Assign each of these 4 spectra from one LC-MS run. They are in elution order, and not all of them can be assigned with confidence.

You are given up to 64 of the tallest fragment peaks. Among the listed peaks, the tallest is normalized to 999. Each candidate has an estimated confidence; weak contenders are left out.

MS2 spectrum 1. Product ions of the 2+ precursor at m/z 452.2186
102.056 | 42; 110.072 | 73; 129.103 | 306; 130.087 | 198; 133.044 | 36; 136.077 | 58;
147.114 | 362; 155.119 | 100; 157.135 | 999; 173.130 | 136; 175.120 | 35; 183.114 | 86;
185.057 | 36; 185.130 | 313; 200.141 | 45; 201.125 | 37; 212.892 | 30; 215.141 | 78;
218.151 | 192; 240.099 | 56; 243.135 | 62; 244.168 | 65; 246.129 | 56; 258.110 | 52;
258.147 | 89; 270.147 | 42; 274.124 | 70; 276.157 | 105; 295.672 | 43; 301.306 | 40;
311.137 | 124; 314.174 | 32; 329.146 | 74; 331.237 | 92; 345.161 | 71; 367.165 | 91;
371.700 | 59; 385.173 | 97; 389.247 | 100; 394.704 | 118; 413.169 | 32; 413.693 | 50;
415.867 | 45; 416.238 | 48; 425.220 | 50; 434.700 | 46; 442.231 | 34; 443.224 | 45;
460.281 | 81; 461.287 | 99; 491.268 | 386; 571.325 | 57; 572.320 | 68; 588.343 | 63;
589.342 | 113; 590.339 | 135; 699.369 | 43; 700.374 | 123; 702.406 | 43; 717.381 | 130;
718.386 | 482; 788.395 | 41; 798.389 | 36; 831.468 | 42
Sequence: DD(-h2o)TVC(cam)LAK (prob. 40%); alternatively DDT(-h2o)VC(cam)LAK (prob. 35%); alternatively D(-h2o)DTVC(cam)LAK (prob. 15%)
The peaks do not settle the modification site.
Source protein: Serotransferrin (TF, P02787)
Protein positions: 652-659
Taxon: Homo sapiens
Labelled peaks (best match):
  147.11 y(1)
  218.15 y(2)
  331.24 y(3)
  491.27 y(4)
  590.34 y(5)
  295.67 y(5) 2+
  394.70 y(7) 2+
  413.17 b(4)
  129.10 y(1)-H2O
  130.09 y(1)-NH3
  200.14 y(2)-H2O
  201.13 y(2)-NH3
  185.06 a(2)
  385.17 a(4)
  345.16 internal C(cam)LA
  133.04 imm. C(cam)

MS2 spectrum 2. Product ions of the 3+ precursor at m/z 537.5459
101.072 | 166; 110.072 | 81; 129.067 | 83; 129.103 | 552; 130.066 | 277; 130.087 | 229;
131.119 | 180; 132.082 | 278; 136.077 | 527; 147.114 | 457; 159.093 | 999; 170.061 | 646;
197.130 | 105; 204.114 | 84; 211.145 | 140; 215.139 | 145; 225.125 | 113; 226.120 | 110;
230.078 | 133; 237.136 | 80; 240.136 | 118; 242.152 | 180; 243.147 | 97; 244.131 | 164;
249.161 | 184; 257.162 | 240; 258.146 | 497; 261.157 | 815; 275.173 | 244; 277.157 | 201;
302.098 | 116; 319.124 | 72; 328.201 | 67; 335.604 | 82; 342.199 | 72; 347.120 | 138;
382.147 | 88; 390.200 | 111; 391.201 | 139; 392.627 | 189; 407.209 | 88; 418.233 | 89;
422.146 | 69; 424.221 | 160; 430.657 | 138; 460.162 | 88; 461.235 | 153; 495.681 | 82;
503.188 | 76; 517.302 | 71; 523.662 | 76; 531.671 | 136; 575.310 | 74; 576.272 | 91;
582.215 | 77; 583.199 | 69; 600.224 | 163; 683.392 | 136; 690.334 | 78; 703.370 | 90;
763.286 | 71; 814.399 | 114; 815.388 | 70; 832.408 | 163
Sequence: WC(cam)GTTQNYDADQK, carrying an aluminium ion in place of three protons (+23.958 Da) at an undetermined site (prob. 90%)
Source protein: Fibronectin (FN1, P02751)
Protein positions: 445-457
Taxon: Homo sapiens
Labelled peaks:
  147.11 y(1)
  275.17 y(2)
  390.20 y(3)
  461.24 y(4)
  600.22 y(5)
  763.29 y(6)
  382.15 y(6) 2+
  347.12 b(2)
  129.10 y(1)-H2O
  130.09 y(1)-NH3
  257.16 y(2)-H2O
  258.15 y(2)-NH3
  582.22 y(5)-H2O
  583.20 y(5)-NH3
  430.66 y(7)-NH3 2+
  319.12 a(2)
  101.07 imm. Q
  136.08 imm. Y
  159.09 imm. W

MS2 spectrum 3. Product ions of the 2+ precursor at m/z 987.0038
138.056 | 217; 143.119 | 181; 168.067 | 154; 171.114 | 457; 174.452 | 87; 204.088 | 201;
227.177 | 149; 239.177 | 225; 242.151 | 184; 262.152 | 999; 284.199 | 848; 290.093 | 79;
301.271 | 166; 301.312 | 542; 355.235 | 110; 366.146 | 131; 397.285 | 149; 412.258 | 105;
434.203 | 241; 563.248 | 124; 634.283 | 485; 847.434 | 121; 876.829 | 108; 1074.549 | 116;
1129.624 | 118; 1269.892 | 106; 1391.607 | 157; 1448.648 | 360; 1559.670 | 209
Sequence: AVILQGSN(deam)DVELVAEGN(deam)SR (prob. 90%)
Precursor error: +9.2 ppm
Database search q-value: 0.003
Source protein: Collagen alpha-2(I) chain (COL1A2, P08123)
Protein positions: 1289-1307
Taxon: Homo sapiens
Labelled peaks:
  262.15 y(2)
  434.20 y(4)
  563.25 y(5)
  634.28 y(6)
  1074.55 y(10)
  1448.65 y(14)
  171.11 b(2)
  284.20 b(3)
  397.29 b(4)
  1559.67 y(15)-NH3
  143.12 a(2)
  227.18 internal IL
  242.15 internal LQ
  355.24 internal ILQ
  412.26 internal ILQG

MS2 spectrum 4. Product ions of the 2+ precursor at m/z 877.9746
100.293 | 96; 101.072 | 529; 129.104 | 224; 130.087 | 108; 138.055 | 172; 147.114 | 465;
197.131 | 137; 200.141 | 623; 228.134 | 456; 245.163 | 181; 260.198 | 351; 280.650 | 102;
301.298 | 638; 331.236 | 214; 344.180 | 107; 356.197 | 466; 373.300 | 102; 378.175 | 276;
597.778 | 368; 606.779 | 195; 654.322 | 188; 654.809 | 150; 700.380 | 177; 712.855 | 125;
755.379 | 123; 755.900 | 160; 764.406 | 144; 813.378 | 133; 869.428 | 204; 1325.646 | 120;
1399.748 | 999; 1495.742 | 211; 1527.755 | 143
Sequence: NLQPASEYTVSLVAIK with a sodium ion in place of a proton (+21.982 Da) (unlocalised) (prob. 40%); alternatively another sequence or form (prob. 60%)
Labelled peaks:
  147.11 y(1)
  260.20 y(2)
  331.24 y(3)
  1399.75 y(13)
  700.38 y(13) 2+
  764.41 y(14) 2+
  228.13 b(2)
  356.20 b(3)
  1325.65 b(12)
  1495.74 b(14)
  129.10 y(1)-H2O
  130.09 y(1)-NH3
  755.90 y(14)-NH3 2+
  200.14 a(2)
  101.07 imm. Q

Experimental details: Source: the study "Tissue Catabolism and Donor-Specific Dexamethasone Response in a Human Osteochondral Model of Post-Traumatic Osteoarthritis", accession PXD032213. The sample is from Homo sapiens. Recorded for this sample: material: explant culture medium; clinical group: normal (Collins grade 0-1); treatment: mechanical injury + TNF-alpha/IL-6/sIL-6R; dose: 60% strain impact; 25 ng/mL TNF-alpha + 50 ng/mL IL-6 + 250 ng/mL sIL-6R; time: pooled medium days 3-21; medium: low-glucose phenol red-free DMEM. Proteins were cut into peptides with trypsin. Instrument and fragmentation method: Q Exactive HF-X, HCD.